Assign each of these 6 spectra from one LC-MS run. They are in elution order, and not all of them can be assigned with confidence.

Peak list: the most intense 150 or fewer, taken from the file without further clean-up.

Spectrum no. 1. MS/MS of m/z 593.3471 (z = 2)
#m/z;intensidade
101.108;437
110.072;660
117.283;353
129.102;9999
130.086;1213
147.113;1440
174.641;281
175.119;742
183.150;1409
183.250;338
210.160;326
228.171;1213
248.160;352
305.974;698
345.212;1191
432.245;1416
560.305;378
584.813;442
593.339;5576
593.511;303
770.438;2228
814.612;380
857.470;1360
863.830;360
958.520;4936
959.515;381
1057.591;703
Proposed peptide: KVTSPLQSPTK, 99%
PTMs: none | Formula: C52H92N14O17 | Bond coverage: 9 of 10 | Taxon: Homo sapiens
Peak annotations: 129.102 (y1-H2O) | 958.520 (y9) | 770.438 (y7) | 147.113 (y1) | 432.245 (y4) | 857.470 (y8) | 228.171 (b2) | 130.086 (y1-NH3) | 345.212 (y3) | 1057.591 (y10) | 101.108 (a1) | 560.305 (y5) | 248.160 (y2) | 210.160 (b2-H2O)

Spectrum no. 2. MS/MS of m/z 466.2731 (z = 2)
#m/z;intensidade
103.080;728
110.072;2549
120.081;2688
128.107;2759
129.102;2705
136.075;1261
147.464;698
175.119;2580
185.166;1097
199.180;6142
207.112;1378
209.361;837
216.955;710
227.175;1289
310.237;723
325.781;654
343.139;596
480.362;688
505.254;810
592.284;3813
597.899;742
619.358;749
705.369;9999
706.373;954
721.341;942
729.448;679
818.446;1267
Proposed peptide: IIISC[Carbamidomethyl]LGR, 99%
PTMs: carbamidomethylation on C5 | Formula: C40H74N12O11S | Bond coverage: 5 of 7 | Taxon: Homo sapiens
Peak annotations: 705.369 (y6) | 199.180 (a2) | 592.284 (y5) | 175.119 (y1) | 227.175 (b2) | 818.446 (y7) | 706.373 (y6 13C) | 505.254 (y4)

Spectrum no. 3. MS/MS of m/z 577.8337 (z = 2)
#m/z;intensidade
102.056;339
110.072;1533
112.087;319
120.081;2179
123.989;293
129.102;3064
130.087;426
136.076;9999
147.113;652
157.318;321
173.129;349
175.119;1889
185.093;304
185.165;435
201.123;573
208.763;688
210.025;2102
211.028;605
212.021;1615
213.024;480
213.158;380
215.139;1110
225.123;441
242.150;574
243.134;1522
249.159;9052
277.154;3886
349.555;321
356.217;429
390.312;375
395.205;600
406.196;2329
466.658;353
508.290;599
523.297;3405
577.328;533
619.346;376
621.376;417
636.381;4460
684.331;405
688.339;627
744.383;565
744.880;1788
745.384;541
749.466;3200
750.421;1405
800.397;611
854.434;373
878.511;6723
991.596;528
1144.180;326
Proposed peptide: YLELLGYRK, 99%
PTMs: none | Formula: C55H87N13O14 | Bond coverage: 6 of 8 | Taxon: Homo sapiens
Peak annotations: 136.076 (immonium Y) | 249.159 (a2) | 878.511 (y7) | 636.381 (y5) | 277.154 (b2) | 523.297 (y4) | 749.466 (y6) | 129.102 (y1-H2O) | 406.196 (b3) | 243.134 (internal-LE) | 215.139 (internal-LE-CO) | 147.113 (y1) | 991.596 (y8) | 225.123 (internal-LE-H2O) | 356.217 (internal-LEL) | 130.087 (y1-NH3) | 102.056 (immonium E) | 112.087 (immonium R-NH3)

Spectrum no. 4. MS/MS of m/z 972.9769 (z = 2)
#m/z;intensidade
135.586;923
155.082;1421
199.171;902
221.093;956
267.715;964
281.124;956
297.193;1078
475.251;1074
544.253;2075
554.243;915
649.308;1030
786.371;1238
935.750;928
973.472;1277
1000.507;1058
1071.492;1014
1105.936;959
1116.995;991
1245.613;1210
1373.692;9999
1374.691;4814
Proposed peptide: C[Carbamidomethyl]SGPGLPLYTLHSSVNDK, 90%
PTMs: carbamidomethylation on C1 | Formula: C84H133N23O28S | Bond coverage: 5 of 17 | Taxon: Homo sapiens
Peak annotations: 1373.692 (y12) | 1374.691 (y12 13C) | 155.082 (internal-GP) | 786.371 (y7) | 475.251 (y4) | 1000.507 (y9) | 649.308 (y6) | 554.243 (b6-H2O)

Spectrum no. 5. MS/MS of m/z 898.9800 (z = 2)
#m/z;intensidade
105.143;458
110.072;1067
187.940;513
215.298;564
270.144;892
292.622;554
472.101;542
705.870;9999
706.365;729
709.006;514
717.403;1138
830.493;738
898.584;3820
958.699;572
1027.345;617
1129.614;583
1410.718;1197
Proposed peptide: SISVPPSPSDIPPPGPPR, 60%
Peak annotations: 705.870 (y14 2+) | 1410.718 (y14) | 717.403 (y7) | 270.144 (b3-H2O) | 830.493 (y8) | 1129.614 (y11)

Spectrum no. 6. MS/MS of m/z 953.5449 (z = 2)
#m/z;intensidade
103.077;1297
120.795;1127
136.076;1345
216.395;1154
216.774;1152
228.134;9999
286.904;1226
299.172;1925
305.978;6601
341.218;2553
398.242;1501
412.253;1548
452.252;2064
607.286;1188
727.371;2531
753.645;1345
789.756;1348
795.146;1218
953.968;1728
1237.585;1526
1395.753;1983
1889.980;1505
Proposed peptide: INLAVANTGILVFQGFTK, 90%
PTMs: none | Formula: C89H144N22O24 | Bond coverage: 6 of 17 | Taxon: Homo sapiens
Peak annotations: 228.134 (b2) | 341.218 (b3) | 727.371 (y6) | 452.252 (y4) | 1395.753 (y13) | 299.172 (internal-NLA) | 412.253 (b4)

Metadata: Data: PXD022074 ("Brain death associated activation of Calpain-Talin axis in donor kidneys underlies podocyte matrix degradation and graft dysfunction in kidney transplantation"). organism=Homo sapiens. The study asks whether proteolytic degradation of podocyte cytoskeletal proteins in kidneys donated after brain death relates to post-transplant graft dysfunction. Pooled donor kidney biopsies from suboptimal and good outcome groups were separated by SDS-PAGE, and gel lanes were cut into slices for protein topography and migration analysis (PROTOMAP). Each pool was run in two aliquot lanes. Sample details: run type: fraction series; material: kidney cortex biopsy, pooled; fraction: gel slice 06. Peptides were generated by digestion with trypsin. Analysis was carried out on Q Exactive HF.